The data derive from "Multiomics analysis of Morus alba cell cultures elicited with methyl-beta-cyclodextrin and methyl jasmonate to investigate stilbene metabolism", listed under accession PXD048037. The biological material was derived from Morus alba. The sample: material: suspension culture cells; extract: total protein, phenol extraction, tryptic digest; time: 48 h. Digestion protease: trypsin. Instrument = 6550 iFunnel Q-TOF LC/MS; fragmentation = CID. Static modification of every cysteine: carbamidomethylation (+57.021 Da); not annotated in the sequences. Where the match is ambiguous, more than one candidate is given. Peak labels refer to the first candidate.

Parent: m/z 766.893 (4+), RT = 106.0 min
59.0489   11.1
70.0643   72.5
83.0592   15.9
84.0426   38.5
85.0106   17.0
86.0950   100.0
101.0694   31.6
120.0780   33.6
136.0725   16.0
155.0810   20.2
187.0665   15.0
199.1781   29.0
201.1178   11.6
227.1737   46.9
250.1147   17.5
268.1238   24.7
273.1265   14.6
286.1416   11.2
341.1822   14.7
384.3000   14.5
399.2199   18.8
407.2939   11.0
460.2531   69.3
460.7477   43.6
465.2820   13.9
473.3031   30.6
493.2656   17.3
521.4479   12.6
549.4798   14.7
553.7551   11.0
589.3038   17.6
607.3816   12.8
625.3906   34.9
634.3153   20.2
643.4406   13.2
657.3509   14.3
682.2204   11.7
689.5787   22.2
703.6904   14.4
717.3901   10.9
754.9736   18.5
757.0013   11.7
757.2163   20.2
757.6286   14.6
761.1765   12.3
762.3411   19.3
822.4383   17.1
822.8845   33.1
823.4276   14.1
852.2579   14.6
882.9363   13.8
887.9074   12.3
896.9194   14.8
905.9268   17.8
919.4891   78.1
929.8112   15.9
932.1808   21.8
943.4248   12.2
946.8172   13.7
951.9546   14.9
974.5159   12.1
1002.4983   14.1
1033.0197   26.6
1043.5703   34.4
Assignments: 70.06 is imm(P), 86.10 is imm(L/I), 120.08 is imm(F), 155.08 is internal PG, 199.18 is a2, 227.17 is b2, 286.14 is internal PTS, 460.25 is y8++, 473.30 is y4, 589.30 is y10-NH3++, 607.38 is b6-H2O, 625.39 is b6, 822.44 is y7, 919.49 is y8, 946.82 is y24+++, 1033.02 is y17++
Match: LLPTSIPYDFNIHIMDFQPGEYLNVK
Reliability: 60%